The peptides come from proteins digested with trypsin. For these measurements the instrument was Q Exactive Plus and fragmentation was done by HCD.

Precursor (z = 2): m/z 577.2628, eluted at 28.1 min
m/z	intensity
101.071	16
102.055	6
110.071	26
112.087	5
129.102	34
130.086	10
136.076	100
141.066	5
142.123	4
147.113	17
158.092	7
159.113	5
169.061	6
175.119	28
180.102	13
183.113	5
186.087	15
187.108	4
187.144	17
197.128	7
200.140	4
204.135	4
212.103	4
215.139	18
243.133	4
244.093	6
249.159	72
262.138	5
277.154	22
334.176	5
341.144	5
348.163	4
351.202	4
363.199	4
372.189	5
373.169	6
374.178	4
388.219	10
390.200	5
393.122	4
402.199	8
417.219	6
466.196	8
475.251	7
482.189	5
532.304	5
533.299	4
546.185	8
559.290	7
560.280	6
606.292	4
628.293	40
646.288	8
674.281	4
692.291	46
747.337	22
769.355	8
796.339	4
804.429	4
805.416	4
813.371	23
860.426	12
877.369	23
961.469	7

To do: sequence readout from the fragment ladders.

A precursor at m/z 577.2628 with charge 2+ means a neutral mass of 1152.511 Da.

y series (read from the C-terminus; start 19.018, water plus a proton):
y1 147.113: +128.095 = K
y2 262.138: +115.025 = D
y4 466.196: +204.058 = a gap that may be G + M(+15.99) (this step gives no order)
y6 692.291: +226.095 = a gap that may be E + P (this step gives no order)
y8 877.369: +185.078 = a gap that may be A + N, or G + Q (this step gives no order)
From: last y ion; to: whole peptide (MH+); difference: 276.15 = a gap that may be L/I + Y (this step gives no order)

The b series goes from the N-terminus, and its starting value is a proton (1.007):
b2 277.154: +276.147 = a gap that may be L/I + Y (this step gives no order)
b3 334.176: +57.022 = G
b5 559.290: +225.114 = a gap that may be P + Q (this step gives no order)

From b 334.176, y 692.291 and the neutral mass: 128.06 = Q
From b 559.290, y 692.291 and the neutral mass: 97.06 = P
From b 559.290, y 466.196 and the neutral mass: 129.04 = E

The steps fix (276.147 Da)GQPE(204.058 Da)DK, where a mass stands for residues that they leave open.

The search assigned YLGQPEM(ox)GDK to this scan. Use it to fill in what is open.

276.147 = YL (calculated 276.147)
204.058 = M(ox)G (calculated 204.057)
Peptide mass: 1152.512 Da (calculated).

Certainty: confident, 99%
Identified fragments: 147.113 (y1); 262.138 (y2); 466.196 (y4); 692.291 (y6); 877.369 (y8); 277.154 (b2); 334.176 (b3); 559.290 (b5); 129.102 (y1-H2O); 130.086 (y1-NH3); 402.199 (y4-CH4SO); 628.293 (y6-CH4SO); 674.281 (y6-H2O); 813.371 (y8-CH4SO); 249.159 (a2); 546.185 (internal-PEM(ox)GD); 101.071 (Q immonium); 102.055 (E immonium); 136.076 (Y immonium)
Another precursor seems to contribute: ANAEYMSPSGK [z=2] - 186.087 (b2); 204.135 (y2); 388.219 (y4); 475.251 (y5); 606.292 (y6); 769.355 (y7)